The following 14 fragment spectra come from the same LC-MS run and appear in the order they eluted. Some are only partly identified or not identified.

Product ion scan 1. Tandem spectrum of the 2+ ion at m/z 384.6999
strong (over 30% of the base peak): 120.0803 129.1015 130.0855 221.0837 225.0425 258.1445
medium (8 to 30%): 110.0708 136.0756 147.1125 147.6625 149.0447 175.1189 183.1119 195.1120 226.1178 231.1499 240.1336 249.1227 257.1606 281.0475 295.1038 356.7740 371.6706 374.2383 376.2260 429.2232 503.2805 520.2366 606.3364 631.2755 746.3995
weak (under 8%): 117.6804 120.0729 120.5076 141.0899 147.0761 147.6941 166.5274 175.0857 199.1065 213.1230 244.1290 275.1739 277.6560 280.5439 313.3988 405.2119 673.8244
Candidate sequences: no peptide assigned

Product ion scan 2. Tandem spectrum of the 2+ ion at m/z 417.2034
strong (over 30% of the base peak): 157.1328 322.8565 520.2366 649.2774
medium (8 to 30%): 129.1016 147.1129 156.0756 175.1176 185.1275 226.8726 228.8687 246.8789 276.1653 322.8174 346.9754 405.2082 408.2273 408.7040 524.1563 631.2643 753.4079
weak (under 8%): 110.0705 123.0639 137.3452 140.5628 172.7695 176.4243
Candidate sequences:
- ALEDETR (confidence 0.90)
Precursor error: -0.5 ppm
Peaks accounted for: y1+ = 175.1176, y2+ = 276.1653, y3+ = 405.2082, y4+ = 520.2366, y5+ = 649.2774, b2+ = 185.1275, y5-H2O+ = 631.2643, a2+ = 157.1328

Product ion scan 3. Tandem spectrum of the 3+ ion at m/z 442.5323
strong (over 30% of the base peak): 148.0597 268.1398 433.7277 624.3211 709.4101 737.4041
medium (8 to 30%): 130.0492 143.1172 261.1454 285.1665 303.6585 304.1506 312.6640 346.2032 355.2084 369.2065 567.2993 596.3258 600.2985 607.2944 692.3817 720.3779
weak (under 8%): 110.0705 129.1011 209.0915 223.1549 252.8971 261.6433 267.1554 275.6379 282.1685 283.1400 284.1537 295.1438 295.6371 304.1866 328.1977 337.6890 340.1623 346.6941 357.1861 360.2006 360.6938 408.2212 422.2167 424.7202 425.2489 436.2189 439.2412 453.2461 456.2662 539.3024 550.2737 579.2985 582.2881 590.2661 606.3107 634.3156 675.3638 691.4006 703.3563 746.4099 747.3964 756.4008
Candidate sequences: no peptide assigned

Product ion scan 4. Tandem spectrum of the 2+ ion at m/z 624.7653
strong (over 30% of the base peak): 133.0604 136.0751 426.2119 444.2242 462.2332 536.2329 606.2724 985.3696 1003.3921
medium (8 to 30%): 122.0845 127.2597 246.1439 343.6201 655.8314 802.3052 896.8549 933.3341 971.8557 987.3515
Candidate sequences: no peptide assigned

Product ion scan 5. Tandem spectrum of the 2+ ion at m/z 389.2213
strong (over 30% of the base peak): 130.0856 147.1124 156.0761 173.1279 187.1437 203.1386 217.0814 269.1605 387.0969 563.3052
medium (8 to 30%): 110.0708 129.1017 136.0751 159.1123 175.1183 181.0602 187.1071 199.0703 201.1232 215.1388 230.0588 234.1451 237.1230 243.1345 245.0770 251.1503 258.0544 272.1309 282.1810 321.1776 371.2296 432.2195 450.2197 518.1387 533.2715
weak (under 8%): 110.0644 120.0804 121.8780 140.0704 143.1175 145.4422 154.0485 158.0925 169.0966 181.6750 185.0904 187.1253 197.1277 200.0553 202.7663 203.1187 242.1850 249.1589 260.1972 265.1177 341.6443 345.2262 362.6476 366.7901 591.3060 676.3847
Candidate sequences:
- TLLESSK (confidence 0.95)
Precursor error: +0.1 ppm
Peaks accounted for: y1+ = 147.1124, y2+ = 234.1451, y3+ = 321.1776, y4+ = 450.2197, y5+ = 563.3052, y6+ = 676.3847, b2+ = 215.1388, y1-H2O+ = 129.1017, y1-NH3+ = 130.0856, b2-H2O+ = 197.1277, a2+ = 187.1437

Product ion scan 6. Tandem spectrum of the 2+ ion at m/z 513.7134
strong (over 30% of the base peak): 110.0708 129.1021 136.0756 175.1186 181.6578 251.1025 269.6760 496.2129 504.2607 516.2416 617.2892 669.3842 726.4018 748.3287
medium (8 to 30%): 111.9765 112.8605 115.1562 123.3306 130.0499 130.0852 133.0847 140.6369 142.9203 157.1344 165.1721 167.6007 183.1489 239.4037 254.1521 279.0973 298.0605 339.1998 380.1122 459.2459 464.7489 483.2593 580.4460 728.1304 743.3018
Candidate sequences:
- DYMTPEDR (confidence 0.80)
Peaks accounted for: y1+ = 175.1186, y4+ = 516.2416, y5+ = 617.2892, y6+ = 748.3287, b2+ = 279.0973, a2+ = 251.1025, imm Y = 136.0756

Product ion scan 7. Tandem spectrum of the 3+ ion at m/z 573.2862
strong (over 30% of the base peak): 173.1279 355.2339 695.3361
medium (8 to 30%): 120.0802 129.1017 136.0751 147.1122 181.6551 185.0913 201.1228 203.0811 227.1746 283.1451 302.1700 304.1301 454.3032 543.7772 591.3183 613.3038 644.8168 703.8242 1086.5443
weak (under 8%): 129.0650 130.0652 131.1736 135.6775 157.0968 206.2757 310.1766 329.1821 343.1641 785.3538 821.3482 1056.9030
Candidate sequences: none found

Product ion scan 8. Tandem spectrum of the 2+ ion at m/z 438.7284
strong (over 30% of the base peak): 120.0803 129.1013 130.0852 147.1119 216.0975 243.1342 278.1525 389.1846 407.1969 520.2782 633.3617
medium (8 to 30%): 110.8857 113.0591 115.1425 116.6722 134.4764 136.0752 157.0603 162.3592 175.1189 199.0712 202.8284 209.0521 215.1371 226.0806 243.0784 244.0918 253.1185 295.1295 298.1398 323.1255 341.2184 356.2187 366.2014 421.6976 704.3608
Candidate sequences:
- NELIEMK (confidence 0.90)
Precursor error: -0.0 ppm
Peaks accounted for: y1+ = 147.1119, y2+ = 278.1525, y3+ = 407.1969, y4+ = 520.2782, y5+ = 633.3617, b2+ = 244.0918, y1-H2O+ = 129.1013, y1-NH3+ = 130.0852, y3-H2O+ = 389.1846, b2-H2O+ = 226.0806, a2+ = 216.0975, internal EL-CO = 215.1371, internal EL = 243.1342, internal ELI = 356.2187

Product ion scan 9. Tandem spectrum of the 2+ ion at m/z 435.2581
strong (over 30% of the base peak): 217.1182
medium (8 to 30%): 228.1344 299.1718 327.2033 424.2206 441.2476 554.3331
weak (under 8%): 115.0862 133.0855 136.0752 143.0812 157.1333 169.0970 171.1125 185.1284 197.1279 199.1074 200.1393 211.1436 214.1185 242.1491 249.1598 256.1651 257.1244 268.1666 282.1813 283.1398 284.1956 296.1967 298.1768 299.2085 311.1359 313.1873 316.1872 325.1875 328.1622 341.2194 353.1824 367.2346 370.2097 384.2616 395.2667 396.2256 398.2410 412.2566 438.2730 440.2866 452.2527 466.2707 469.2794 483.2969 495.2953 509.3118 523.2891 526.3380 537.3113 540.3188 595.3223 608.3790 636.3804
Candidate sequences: not identified

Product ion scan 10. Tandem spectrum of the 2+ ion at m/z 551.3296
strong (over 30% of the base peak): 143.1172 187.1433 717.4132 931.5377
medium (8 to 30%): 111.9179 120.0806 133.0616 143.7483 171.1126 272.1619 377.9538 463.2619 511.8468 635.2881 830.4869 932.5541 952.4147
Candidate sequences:
- AVTLTLDIQK (confidence 0.75)
Peaks accounted for: y6+ = 717.4132, y7+ = 830.4869, y8+ = 931.5377, b2+ = 171.1126, b3+ = 272.1619, a2+ = 143.1172

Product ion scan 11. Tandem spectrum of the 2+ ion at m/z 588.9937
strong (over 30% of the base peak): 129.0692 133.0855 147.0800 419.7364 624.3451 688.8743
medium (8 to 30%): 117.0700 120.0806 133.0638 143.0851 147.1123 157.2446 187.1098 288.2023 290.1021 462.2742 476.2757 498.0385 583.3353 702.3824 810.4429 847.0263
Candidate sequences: not identified

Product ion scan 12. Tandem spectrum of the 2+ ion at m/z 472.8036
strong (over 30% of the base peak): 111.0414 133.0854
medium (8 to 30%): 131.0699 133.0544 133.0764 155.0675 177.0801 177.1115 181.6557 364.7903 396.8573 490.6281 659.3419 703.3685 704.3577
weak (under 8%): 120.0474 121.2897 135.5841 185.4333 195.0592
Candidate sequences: no reliable match

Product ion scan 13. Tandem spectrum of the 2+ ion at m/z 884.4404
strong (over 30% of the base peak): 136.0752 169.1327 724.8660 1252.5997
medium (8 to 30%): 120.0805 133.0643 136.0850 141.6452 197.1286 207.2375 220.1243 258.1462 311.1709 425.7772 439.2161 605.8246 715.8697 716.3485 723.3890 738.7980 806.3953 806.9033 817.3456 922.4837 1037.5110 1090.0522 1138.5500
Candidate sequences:
- VGYPVNTDALDALYEK (confidence 0.90)
Precursor error: -3.6 ppm
Peaks accounted for: y3+ = 439.2161, y8+ = 922.4837, y9+ = 1037.5110, y10+ = 1138.5500, y11+ = 1252.5997, y13++ = 724.8660, y14++ = 806.3953, y2-H2O+ = 258.1462, y13-NH3++ = 716.3485, internal PV-CO = 169.1327, internal PV = 197.1286, internal PVN = 311.1709, imm Y = 136.0752, y14++ M+1 = 806.9033

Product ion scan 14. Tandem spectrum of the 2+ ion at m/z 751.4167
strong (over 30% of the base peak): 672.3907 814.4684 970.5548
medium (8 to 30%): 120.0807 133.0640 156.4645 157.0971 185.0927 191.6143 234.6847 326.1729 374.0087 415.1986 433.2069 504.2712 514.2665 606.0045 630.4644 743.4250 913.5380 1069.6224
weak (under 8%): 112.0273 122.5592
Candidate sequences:
- GVFEVVAEKTPTPK (confidence 0.60)
Peaks accounted for: y9+ = 970.5548, y10+ = 1069.6224, b2+ = 157.0971, b4+ = 433.2069, b4-H2O+ = 415.1986, b5-H2O+ = 514.2665, imm F = 120.0807

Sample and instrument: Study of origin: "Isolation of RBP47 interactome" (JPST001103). Organism: Arabidopsis thaliana. The sample: material: leaf; extract: anti-GFP immunoprecipitate, on-bead tryptic digest. Enzyme used for proteolysis: trypsin. Mass spectrometer: LTQ Orbitrap.